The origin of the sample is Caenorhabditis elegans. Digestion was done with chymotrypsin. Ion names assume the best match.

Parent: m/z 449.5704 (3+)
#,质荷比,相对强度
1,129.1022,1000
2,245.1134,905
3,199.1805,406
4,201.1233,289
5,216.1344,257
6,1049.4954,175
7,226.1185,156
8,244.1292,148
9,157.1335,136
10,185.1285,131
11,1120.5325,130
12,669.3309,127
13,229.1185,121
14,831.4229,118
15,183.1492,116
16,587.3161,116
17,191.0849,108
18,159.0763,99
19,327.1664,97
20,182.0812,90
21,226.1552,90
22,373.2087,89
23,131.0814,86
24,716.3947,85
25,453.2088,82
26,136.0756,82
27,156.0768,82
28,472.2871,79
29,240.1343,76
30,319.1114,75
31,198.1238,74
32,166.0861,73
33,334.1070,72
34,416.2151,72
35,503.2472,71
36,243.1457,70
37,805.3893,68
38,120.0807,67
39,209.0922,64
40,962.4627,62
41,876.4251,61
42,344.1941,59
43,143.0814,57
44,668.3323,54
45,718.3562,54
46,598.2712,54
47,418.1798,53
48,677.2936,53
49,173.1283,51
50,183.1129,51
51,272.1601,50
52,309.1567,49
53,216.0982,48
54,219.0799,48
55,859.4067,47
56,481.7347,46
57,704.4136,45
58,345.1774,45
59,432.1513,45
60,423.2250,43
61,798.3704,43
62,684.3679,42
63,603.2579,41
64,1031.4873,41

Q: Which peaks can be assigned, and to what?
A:
y2: 245.11
a2: 199.18
y9: 1049.50
y4++: 244.13
y10: 1120.53
y7: 831.42
internal DKT-H2O: 327.17
y3: 373.21
y6: 716.39
internal KTNK: 472.29
internal SMD: 334.11
y7++: 416.22
y8: 962.46
internal KTN: 344.19
internal LAS: 272.16
y8++: 481.73
internal DKT: 345.18
y9-H2O: 1031.49

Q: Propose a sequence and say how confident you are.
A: ILASMDKTNKPE (prob. 0.99)

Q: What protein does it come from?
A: Synaptonemal complex protein 4 (syp-4, Q9N5K3), residues 271 to 282.

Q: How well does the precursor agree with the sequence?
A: The deviation from the calculated m/z of 449.5710 is -1.3 ppm.

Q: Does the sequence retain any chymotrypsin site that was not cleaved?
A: 1, on the C-terminal side of L2.